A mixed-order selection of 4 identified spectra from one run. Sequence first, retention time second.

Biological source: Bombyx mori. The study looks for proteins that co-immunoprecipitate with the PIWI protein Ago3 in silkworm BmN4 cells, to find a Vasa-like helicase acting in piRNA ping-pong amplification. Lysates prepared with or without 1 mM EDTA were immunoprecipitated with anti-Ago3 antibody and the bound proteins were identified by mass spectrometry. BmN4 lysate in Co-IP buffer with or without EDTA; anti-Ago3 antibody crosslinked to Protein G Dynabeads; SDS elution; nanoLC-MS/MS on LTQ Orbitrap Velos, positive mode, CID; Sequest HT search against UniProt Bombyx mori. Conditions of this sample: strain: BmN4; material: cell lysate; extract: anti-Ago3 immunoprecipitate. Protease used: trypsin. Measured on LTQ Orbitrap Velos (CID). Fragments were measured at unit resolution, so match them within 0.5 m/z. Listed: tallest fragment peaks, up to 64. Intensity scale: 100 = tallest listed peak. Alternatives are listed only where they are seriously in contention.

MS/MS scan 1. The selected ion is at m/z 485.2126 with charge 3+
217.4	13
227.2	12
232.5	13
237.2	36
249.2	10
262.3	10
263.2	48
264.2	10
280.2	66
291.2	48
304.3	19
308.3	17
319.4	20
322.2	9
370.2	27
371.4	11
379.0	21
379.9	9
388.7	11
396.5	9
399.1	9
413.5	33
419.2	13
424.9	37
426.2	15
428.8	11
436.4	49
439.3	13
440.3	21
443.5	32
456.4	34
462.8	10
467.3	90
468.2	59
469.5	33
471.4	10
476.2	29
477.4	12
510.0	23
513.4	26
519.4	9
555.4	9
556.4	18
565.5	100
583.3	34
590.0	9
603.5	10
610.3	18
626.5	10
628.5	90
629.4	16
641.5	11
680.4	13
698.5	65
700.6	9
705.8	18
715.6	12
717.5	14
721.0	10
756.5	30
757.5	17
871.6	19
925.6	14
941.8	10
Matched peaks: 280.2 = a2, 308.3 = b2, 319.4 = y3, 379.0 = y7²⁺, 419.2 = b3-NH3, 436.4 = y8²⁺ or b3, 456.4 = y4, 471.4 = b7²⁺, 510.0 = y9²⁺, 513.4 = y5, 583.3 = b4, 628.5 = y6, 629.4 = y6+i, 680.4 = b5-H2O, 698.5 = b5, 756.5 = y7, 757.5 = y7+i, 871.6 = y8
Sequences that fit:
* C[Carbamidomethyl]FQFDQDGHTAK [0.99]
RT (min): 11.0

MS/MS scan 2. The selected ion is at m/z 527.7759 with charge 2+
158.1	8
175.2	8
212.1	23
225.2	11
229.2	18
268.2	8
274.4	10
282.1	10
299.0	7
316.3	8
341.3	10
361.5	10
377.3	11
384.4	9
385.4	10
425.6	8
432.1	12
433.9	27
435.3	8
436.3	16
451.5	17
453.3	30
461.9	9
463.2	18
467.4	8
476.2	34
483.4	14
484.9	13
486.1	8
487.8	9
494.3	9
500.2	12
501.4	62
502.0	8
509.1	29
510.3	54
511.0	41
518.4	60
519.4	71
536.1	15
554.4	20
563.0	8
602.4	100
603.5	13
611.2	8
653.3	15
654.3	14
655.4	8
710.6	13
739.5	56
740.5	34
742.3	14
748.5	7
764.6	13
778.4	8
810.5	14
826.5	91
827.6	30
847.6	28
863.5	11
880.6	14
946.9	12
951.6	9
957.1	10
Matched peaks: 158.1 = y1-NH3, 175.2 = y1, 212.1 = b2-NH3, 229.2 = b2, 274.4 = y2, 299.0 = b3-NH3, 316.3 = b3, 435.3 = b4-H2O, 436.3 = b4-NH3, 453.3 = b4, 501.4 = y4, 518.4 = precursor-H2O²⁺, 554.4 = b5, 602.4 = y5, 603.5 = y5+i, 739.5 = y6, 740.5 = y6+i, 826.5 = y7, 827.6 = y7+i, 863.5 = b8-NH3, 880.6 = b8
Sequences that fit:
* NNSHTNLVR [0.99]
RT (min): 7.2

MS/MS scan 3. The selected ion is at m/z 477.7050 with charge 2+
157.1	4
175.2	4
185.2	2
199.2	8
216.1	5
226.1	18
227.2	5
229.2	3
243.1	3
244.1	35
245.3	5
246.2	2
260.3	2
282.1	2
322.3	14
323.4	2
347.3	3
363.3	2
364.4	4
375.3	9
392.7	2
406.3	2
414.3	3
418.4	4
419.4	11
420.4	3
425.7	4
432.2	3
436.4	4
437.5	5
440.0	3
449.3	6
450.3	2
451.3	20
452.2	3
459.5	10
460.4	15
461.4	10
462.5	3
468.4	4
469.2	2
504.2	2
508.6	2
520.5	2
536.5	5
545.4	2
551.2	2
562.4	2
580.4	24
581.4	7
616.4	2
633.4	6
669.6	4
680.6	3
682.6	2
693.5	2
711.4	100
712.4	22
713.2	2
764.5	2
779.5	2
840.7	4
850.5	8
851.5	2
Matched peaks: 175.2 = y1, 226.1 = b2-H2O, 244.1 = b2, 322.3 = y2, 347.3 = a3, 375.3 = b3, 451.3 = y3, 452.2 = y3+i, 562.4 = y4-H2O, 580.4 = y4, 581.4 = y4+i, 616.4 = b5-NH3, 633.4 = b5, 711.4 = y5, 712.4 = y5+i
Sequences that fit:
* NEMEEFR [0.99]
RT (min): 11.0

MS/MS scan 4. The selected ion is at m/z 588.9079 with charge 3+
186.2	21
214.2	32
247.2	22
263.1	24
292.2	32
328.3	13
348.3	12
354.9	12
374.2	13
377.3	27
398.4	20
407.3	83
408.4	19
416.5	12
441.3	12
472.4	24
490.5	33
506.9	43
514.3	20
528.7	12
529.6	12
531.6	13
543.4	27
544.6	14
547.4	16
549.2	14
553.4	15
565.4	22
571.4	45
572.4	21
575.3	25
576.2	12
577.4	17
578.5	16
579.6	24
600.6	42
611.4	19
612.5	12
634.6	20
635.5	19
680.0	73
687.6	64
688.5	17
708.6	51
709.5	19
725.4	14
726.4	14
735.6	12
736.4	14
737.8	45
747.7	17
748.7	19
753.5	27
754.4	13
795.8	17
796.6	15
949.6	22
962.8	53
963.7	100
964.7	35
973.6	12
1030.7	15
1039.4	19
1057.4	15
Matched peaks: 292.2 = b3, 354.9 = y6²⁺, 377.3 = y3, 398.4 = y7²⁺, 407.3 = b4, 408.4 = b4+i, 506.9 = y9²⁺, 514.3 = y4, 565.4 = a5, 575.3 = b5-H2O, 576.2 = b5-H2O+i, 611.4 = y5, 680.0 = y11²⁺, 708.6 = y6, 709.5 = y6+i, 725.4 = a6, 737.8 = y12²⁺, 753.5 = b6, 754.4 = b6+i, 1039.4 = b9-H2O, 1057.4 = b9
Sequences that fit:
* SGFDWC[Carbamidomethyl]GC[Carbamidomethyl]SPPHAMR [0.99]
RT (min): 13.9